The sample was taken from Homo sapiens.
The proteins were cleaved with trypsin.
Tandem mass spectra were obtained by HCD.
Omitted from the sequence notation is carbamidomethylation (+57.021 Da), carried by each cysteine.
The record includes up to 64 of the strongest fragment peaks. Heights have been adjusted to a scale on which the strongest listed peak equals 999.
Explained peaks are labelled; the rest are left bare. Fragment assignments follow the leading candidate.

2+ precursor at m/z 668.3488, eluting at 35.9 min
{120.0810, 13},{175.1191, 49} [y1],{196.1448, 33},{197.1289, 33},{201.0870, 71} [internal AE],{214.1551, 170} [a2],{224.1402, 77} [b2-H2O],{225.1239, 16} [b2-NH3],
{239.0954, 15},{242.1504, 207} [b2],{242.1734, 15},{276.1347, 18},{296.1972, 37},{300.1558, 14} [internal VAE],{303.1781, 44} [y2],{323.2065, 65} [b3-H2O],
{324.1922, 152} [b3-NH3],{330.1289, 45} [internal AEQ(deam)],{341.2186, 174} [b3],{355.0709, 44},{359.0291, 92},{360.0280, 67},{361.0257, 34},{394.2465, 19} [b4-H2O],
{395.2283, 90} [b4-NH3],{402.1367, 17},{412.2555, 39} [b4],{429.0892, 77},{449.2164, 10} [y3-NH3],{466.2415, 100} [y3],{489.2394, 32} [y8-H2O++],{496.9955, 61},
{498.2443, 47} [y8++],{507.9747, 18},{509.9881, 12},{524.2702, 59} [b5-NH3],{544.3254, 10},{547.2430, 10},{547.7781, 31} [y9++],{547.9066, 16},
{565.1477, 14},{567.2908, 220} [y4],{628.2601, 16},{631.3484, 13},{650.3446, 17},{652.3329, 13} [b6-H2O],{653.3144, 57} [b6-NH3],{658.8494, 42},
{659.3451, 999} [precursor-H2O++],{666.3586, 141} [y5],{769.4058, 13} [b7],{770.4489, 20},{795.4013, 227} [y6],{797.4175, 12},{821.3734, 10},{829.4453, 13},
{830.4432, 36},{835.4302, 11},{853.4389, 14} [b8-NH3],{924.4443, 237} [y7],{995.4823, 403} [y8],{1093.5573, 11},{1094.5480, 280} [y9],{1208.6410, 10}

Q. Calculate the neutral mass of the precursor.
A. Computed: 1334.683 Da. Method: (m/z − 1.00728) × 2.

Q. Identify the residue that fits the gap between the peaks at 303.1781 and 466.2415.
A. A difference of 163.0634 is observed; it matches tyrosine (Y), residue mass 163.0633.

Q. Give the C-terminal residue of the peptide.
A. Arginine, i.e. R.

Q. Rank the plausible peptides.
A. QLVAEQ(deam)VTYQR [almost certain]